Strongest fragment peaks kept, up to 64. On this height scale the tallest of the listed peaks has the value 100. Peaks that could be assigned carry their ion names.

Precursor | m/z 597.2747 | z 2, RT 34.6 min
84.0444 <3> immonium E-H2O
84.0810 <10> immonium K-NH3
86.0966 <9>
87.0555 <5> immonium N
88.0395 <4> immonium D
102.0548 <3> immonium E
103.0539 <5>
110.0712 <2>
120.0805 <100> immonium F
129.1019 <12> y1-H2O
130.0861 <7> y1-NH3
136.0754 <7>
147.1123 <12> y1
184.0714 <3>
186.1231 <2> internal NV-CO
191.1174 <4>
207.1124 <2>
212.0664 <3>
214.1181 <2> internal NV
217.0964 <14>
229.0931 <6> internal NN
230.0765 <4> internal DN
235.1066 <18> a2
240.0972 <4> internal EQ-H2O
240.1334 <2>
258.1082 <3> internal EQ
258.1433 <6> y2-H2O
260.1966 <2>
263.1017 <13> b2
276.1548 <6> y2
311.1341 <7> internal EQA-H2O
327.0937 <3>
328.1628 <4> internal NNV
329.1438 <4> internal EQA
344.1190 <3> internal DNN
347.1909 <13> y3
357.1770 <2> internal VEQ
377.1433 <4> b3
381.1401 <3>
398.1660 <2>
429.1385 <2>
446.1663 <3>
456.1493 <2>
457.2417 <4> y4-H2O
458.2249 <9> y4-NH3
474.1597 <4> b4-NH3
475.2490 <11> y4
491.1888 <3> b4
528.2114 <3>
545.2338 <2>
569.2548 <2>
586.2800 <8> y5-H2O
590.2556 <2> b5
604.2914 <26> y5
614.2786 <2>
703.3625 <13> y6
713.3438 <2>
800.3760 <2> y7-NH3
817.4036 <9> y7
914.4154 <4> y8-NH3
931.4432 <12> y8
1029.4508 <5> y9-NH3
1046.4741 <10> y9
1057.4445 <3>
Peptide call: FDNNVEQAEK (very high, 99%)
Molecular formula: C50H76N14O20
Monoisotopic mass: 1192.5360 Da
Precursor error: -1.0 ppm
Intensity explained: 82%
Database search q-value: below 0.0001
Protein match: Elongation factor Ts, mitochondrial (MEDL_53439, A0A8S3U5U0)
Organism: Mytilus edulis

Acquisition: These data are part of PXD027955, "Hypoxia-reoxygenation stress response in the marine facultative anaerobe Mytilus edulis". Species sampled: Mytilus edulis. Experimental condition: material: digestive gland mitochondria; extract: phosphoprotein enrichment; treatment: normoxic control. The protease here was trypsin. Mass spectrometer: Q Exactive.